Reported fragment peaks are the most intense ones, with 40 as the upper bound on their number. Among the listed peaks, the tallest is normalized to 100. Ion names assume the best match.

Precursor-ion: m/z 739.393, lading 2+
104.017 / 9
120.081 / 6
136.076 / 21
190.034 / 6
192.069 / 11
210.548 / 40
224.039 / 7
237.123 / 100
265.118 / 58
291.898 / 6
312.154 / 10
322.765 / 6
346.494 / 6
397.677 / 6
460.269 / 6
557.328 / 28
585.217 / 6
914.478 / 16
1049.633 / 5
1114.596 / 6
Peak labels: 460.27 = y4+, 557.33 = y5+ +P, 914.48 = y8+ +DEI, 1114.60 = y10+ +SI, 265.12 = b2+ +TY, 237.12 = a2+, 312.15 = int PDV, 136.08 = Imm-Y
Peptide matches: {"TYVSIDEIPDVVK": 0.90}
Mods: none | Monoisotopic mass: 1476.7712 Da | Explained intensity: 68% | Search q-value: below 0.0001 | Species: Bacillus subtilis | Precursor neutral mass: 1476.771 Da

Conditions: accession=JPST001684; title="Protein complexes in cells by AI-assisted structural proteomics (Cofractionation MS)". The sample analysed here came from Bacillus subtilis subsp. subtilis str. 168. Recorded for this sample: strain: 168. Protease: trypsin. What were the spectra measured on? Q Exactive.